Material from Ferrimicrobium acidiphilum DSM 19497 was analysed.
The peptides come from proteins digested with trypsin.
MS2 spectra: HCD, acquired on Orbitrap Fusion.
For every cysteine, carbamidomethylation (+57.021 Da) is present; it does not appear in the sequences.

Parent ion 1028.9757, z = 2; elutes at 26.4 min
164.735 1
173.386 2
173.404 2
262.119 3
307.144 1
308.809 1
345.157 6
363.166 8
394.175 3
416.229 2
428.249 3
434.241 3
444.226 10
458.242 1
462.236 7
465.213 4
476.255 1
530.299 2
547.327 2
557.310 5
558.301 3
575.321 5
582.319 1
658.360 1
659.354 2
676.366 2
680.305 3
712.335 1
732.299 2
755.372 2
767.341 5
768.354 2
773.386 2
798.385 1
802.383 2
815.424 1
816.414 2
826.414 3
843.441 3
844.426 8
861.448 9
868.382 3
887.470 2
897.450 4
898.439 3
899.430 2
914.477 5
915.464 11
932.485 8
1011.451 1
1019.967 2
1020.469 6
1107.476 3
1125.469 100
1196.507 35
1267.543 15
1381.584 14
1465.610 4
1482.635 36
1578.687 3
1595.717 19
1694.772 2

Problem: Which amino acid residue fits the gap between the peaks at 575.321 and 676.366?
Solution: The gap equals 101.045 and corresponds to threonine (T), which has a residue mass of 101.048.

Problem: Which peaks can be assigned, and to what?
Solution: 262.119 = b2; 307.144 = y2; 345.157 = b3-H2O; 363.166 = b3; 394.175 = y3; 428.249 = NTVI internal; 434.241 = a4; 444.226 = b4-H2O; 462.236 = b4; 465.213 = y4; 547.327 = a5; 557.310 = b5-H2O; 575.321 = b5; 658.360 = b6-H2O; 676.366 = b6; 680.305 = y6; 767.341 = y7; 773.386 = b7-NH3; 843.441 = b8-H2O; 844.426 = b8-NH3; 861.448 = b8; 868.382 = y8; 914.477 = b9-H2O; 915.464 = b9-NH3; 932.485 = b9; 1019.967 = precursor-H2O++; 1020.469 = precursor-NH3++; 1125.469 = y10; 1196.507 = y11; 1267.543 = y12; 1381.584 = y13; 1465.610 = y14-NH3; 1482.635 = y14; 1578.687 = y15-NH3; 1595.717 = y15; 1694.772 = y16

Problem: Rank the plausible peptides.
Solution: FNTVITNAAPCTSSQASCK (prob. 99%)

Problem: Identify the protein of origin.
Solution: Periplasmic oligopeptide-binding protein (oppA, A0A0D8FXN5), residues 501 to 519.

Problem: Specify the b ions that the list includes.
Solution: b2, b3, b4, b5, b6, b8 and b9.